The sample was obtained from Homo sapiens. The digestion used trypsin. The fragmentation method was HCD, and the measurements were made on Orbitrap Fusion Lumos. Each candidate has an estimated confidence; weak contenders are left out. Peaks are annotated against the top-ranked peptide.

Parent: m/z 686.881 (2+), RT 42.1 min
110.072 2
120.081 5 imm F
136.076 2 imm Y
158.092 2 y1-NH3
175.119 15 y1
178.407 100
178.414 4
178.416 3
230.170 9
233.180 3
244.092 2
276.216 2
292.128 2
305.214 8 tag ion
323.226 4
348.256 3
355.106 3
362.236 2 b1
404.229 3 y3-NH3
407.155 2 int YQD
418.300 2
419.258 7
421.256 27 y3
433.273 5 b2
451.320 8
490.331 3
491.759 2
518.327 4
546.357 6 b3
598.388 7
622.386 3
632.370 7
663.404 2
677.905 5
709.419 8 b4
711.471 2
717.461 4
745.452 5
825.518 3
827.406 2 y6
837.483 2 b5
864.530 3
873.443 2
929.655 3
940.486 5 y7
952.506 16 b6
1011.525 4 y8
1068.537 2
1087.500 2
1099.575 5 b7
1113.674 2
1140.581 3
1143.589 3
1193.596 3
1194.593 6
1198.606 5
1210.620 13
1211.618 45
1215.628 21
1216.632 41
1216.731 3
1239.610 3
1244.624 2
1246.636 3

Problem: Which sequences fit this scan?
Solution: [TMTpro]-GALYQDFVR - very high

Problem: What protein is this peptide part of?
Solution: Gamma-enolase (ENO2, P09104), residues 277 to 285.

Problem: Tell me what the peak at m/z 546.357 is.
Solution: m/z 546.357, ion b3, the first 3 residues (GAL), charge 1+.

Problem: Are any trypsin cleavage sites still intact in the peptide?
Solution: Missed sites: 0.